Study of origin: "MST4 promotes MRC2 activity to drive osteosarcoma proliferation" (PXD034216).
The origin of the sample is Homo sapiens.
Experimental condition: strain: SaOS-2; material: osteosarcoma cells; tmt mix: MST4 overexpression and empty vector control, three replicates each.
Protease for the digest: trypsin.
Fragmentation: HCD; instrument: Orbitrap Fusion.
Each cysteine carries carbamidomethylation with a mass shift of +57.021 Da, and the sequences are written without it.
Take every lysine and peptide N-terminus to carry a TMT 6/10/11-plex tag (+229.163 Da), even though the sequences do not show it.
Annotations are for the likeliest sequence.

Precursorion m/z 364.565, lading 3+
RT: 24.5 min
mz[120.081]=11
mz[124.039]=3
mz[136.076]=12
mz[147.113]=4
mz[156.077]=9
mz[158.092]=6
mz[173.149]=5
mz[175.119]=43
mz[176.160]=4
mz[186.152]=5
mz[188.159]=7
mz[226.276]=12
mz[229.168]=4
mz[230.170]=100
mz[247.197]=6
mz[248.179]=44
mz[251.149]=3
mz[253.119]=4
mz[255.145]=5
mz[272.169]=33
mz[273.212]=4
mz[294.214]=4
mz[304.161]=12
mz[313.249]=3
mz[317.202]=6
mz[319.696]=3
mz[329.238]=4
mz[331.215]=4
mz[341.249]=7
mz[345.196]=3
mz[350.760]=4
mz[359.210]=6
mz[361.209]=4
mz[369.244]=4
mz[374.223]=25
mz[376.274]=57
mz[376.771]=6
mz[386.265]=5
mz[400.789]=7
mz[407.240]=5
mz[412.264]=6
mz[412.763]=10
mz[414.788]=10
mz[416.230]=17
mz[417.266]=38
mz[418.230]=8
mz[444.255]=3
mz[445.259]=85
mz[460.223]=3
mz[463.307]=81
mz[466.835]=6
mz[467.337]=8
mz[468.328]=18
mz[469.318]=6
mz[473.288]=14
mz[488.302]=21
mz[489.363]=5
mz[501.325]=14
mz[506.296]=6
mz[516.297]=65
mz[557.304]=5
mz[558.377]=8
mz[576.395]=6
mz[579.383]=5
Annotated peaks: tag ion = 230.170, b1 = 317.202, b2 = 374.223, y1 = 376.274, a3 = 417.266, b3 = 445.259, y2 = 463.307, a4 = 488.302, b4 = 516.297, y3-H2O = 558.377, y3 = 576.395
Best hit: SGAALSK
Confidence: almost certain, 98%
Not ruled out: none
PTMs: only the fixed ones
Molecular formula: C42[13C]8H88N10[15N]2O14
Share of listed intensity explained: 52%
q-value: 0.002
Taxon: Homo sapiens
Observed mass: 1090.673 Da
Stretches of unproven order: none